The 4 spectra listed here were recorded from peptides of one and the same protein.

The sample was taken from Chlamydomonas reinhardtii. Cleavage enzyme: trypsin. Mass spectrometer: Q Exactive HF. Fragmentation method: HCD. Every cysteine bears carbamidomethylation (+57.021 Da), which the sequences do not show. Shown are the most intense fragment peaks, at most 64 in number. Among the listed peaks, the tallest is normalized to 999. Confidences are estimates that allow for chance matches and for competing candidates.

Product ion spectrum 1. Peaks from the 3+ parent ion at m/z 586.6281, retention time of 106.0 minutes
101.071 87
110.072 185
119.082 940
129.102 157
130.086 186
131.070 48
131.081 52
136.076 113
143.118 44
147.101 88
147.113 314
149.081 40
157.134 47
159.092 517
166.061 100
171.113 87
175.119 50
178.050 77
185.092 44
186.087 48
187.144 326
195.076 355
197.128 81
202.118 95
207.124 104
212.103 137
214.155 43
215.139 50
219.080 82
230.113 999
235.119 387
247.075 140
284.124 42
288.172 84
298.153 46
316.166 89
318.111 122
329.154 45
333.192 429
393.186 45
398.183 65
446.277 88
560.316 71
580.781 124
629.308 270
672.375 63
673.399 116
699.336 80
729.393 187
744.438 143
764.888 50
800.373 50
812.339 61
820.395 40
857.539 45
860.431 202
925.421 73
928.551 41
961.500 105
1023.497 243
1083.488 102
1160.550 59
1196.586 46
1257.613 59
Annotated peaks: 147.113 = y1, 333.192 = y2, 446.277 = y3, 672.375 = y5, 729.393 = y6, 860.431 = y7, 1023.497 = y8, 1160.550 = y9, 580.781 = y9 2+, 1257.613 = y10, 629.308 = y10 2+, 764.888 = y13 2+, 230.113 = b2, 129.102 = y1-H2O, 130.086 = y1-NH3, 316.166 = y2-NH3, 699.336 = y12-H2O 2+, 820.395 = y14-NH3 2+, 212.103 = b2-H2O, 202.118 = a2, 143.118 = internal-IG-CO, 171.113 = internal-IG, 207.124 = internal-PH-CO, 235.119 = internal-PH, 284.124 = internal-GPE, 393.186 = internal-GTPH, 398.183 = internal-PHY, 101.071 = Imm-Q, 110.072 = Imm-H, 136.076 = Imm-Y, 159.092 = Imm-W
Potential peptides:
1. TQIGTPHYMGPEIWK | 99%

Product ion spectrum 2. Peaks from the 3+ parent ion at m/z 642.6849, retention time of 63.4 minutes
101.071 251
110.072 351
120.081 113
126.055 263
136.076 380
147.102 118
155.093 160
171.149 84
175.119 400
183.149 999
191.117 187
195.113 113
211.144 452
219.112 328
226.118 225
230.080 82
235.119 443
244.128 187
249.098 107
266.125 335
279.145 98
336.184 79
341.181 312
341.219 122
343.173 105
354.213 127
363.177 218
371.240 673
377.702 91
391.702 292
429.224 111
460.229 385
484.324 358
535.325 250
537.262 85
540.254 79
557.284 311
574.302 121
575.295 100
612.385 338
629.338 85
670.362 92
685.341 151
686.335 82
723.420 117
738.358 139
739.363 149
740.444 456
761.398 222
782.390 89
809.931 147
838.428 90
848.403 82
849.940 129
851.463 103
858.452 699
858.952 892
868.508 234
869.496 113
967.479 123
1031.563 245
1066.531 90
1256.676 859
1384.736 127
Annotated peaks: 175.119 = y1, 371.240 = y3, 484.324 = y4, 612.385 = y5, 740.444 = y6, 868.508 = y7, 1031.563 = y8, 1256.676 = y10, 1384.736 = y11, 761.398 = y12 2+, 809.931 = y13 2+, 858.452 = y14 2+, 211.144 = b2, 670.362 = b6, 354.213 = y3-NH3, 723.420 = y6-NH3, 849.940 = y14-NH3 2+, 183.149 = a2, 195.113 = internal-PP, 226.118 = internal-QP, 235.119 = internal-PH, 266.125 = internal-HQ, 363.177 = internal-PHQ, 429.224 = internal-PPPH, 460.229 = internal-PPHQ, 557.284 = internal-PPPHQ, 685.341 = internal-PPHQPQ, 101.071 = Imm-Q, 110.072 = Imm-H, 136.076 = Imm-Y, 858.952 = y14 2+ 13C
Potential peptides:
1. LPPPHQPQYQQQLPVR | 99%

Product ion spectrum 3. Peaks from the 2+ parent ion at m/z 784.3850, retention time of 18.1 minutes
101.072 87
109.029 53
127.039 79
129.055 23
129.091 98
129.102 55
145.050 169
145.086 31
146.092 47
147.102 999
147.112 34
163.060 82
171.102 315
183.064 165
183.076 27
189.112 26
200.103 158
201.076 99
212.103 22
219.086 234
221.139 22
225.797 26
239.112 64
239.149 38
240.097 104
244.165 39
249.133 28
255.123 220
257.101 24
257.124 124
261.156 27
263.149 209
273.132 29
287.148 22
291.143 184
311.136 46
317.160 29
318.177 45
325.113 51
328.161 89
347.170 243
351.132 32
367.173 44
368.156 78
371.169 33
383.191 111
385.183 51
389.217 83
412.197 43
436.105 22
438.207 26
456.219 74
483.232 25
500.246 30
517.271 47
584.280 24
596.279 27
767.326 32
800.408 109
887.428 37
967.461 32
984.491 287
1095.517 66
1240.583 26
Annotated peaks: 147.112 = y1, 261.156 = y2, 318.177 = y3, 389.217 = y4, 517.271 = y5, 800.408 = y7, 887.428 = y8, 984.491 = y9, 1240.583 = y11, 200.103 = b2, 328.161 = b3, 456.219 = b4, 584.280 = b5, 129.102 = y1-H2O, 500.246 = y5-NH3, 967.461 = y9-NH3, 1095.517 = y10-NH3, 183.076 = b2-NH3, 311.136 = b3-NH3, 438.207 = b4-H2O, 257.124 = internal-QAG, 371.169 = internal-SPW, 385.183 = internal-QQQ, 412.197 = internal-PWQ, 483.232 = internal-PWQA, 596.279 = internal-PSPWQ, 101.072 = Imm-Q
Potential peptides:
1. AQQQQPSPWQAGNK | 99%

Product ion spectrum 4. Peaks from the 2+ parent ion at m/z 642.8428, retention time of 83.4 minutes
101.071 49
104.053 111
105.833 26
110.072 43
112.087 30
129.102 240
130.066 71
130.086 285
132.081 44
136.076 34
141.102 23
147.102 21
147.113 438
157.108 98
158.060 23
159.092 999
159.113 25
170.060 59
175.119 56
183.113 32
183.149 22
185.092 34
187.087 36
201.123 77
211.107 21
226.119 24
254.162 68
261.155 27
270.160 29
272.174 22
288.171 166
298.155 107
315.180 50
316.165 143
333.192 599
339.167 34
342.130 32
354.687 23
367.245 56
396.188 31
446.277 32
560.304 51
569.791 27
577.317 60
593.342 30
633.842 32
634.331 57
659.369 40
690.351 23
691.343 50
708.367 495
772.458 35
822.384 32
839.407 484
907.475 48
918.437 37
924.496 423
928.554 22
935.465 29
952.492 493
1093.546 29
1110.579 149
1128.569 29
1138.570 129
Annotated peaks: 147.113 = y1, 333.192 = y2, 446.277 = y3, 577.317 = y4, 918.437 = y7, 1128.569 = y9, 254.162 = b2, 367.245 = b3, 593.342 = b5, 708.367 = b6, 354.687 = b6 2+, 839.407 = b7, 952.492 = b8, 1138.570 = b9, 569.791 = b9 2+, 129.102 = y1-H2O, 130.086 = y1-NH3, 315.180 = y2-H2O, 316.165 = y2-NH3, 288.171 = b5-H2O 2+, 690.351 = b6-H2O, 691.343 = b6-NH3, 822.384 = b7-NH3, 935.465 = b8-NH3, 924.496 = a8, 1110.579 = a9, 633.842 = prec-H2O 2+, 634.331 = prec-NH3 2+, 342.130 = internal-PED, 104.053 = Imm-M, 112.087 = Imm-R-NH3, 159.092 = Imm-W
Potential peptides:
1. RPLPEDMIWK | 99%

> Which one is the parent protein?
non-specific serine/threonine protein kinase (CHLRE_12g560350v5, A0A2K3D5H6).

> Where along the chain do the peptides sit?
RPLPEDMIWK (107-116), TQIGTPHYMGPEIWK (170-184), LPPPHQPQYQQQLPVR (343-358), AQQQQPSPWQAGNK (499-512).

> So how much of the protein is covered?
Covered residues: 55/656 (8%).